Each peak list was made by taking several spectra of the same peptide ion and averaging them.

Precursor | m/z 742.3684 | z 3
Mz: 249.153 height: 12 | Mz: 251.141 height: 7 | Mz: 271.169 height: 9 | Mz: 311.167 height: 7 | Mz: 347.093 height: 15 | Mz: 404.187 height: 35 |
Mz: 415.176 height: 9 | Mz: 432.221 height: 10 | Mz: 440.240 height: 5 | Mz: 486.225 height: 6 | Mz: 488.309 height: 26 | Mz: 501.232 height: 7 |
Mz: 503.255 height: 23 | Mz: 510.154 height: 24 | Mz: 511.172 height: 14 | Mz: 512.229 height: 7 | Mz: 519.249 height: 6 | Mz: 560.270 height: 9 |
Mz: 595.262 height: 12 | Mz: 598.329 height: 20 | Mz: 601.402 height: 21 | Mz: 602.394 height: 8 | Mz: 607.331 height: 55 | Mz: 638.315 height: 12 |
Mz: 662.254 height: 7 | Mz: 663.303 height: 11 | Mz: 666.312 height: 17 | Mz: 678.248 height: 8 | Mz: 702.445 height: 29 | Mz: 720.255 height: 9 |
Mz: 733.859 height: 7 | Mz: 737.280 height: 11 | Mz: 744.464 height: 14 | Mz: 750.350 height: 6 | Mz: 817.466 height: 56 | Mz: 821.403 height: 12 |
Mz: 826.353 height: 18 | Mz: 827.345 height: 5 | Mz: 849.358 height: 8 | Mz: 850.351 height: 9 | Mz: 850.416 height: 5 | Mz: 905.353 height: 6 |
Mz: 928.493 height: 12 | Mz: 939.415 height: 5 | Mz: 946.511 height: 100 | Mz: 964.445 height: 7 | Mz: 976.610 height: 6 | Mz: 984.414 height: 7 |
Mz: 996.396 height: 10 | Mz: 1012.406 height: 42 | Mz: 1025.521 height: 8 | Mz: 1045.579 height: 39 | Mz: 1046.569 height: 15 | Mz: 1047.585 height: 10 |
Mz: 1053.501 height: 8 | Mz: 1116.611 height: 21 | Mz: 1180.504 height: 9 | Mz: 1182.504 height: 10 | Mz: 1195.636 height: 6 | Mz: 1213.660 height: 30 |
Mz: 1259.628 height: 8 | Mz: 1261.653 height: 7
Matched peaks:
  488.309 y4
  601.402 y5 +I
  702.445 y6 +T
  817.466 y7 +D
  946.511 y8 +E
  1045.579 y9 +V
  1116.611 y10 +A
  1213.660 y11 +P
  607.331 y11++
  404.187 b3 +FQQ
  503.255 b4 +V
  666.312 b5 +Y
  826.353 b6 +C[+57.0215]
  1012.406 b8 +GE
  1180.504 b10 +PA
  271.169 y2-NH3
  928.493 y8-H2O
  1195.636 y11-H2O
  598.329 y11-H2O++
  486.225 b4-NH3
  638.315 a5
  984.414 a8
  347.093 internal C[+57.0215]GE
  415.176 internal AVED
  510.154 internal YC[+57.0215]GE
  512.229 internal PAVED
  519.249 internal QQVY
  827.345 b6 isotope
  1046.569 y9 isotope
  1047.585 y9 2nd isotope
Proposed peptide: FQQVYC[+57.0215]GEPAVEDTISILR (very strong)
Modifications: carbamidomethylation on C6; Formula: C98H153N25O32S; Explained intensity: 72%; Backbone bonds with an ion: 12 of 18

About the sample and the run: The origin of the sample is Zea mays. Tandem mass spectra were obtained by CID.